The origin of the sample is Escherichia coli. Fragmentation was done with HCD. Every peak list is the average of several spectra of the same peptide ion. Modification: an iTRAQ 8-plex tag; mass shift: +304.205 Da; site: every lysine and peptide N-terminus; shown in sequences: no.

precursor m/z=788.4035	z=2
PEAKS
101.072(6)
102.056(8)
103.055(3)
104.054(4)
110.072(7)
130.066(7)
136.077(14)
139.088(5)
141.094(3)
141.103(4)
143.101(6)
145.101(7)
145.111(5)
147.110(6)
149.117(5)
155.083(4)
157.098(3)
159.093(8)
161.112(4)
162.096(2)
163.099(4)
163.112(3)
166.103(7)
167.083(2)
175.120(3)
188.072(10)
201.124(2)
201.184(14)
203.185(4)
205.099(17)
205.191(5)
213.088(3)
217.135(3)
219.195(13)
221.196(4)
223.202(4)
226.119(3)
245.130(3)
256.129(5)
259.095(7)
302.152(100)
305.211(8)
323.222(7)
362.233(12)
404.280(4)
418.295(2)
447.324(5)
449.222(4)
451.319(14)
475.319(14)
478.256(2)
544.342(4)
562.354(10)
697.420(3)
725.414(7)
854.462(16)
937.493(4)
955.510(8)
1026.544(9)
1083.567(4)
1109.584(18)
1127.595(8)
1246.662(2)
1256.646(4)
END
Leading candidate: GISYETATFPW
Probability: 0.99
Modifications: only the fixed ones
Molecular formula: C68[13C]7H106N15[15N]O21
Matched intensity: 58%
Backbone bonds with an ion: 10 of 10
From protein: Dihydrolipoyl dehydrogenase (lpdA, P0A9P0)
Organism: Escherichia coli
Residues the ladder does not order: none
Peak assignments:
102.06  E immonium
136.08  Y immonium
159.09  W immonium
201.12  internal IS
205.10  y1
217.14  internal FP-CO
245.13  internal FP
302.15  y2
305.21  cleaved tag
362.23  b1
447.32  a2
449.22  y3
475.32  b2
544.34  b3-H2O
562.35  b3
697.42  a4
725.41  b4
854.46  b5
937.49  b6-H2O
955.51  b6
1026.54  b7
1109.58  b8-H2O
1127.60  b8
1256.65  b9-H2O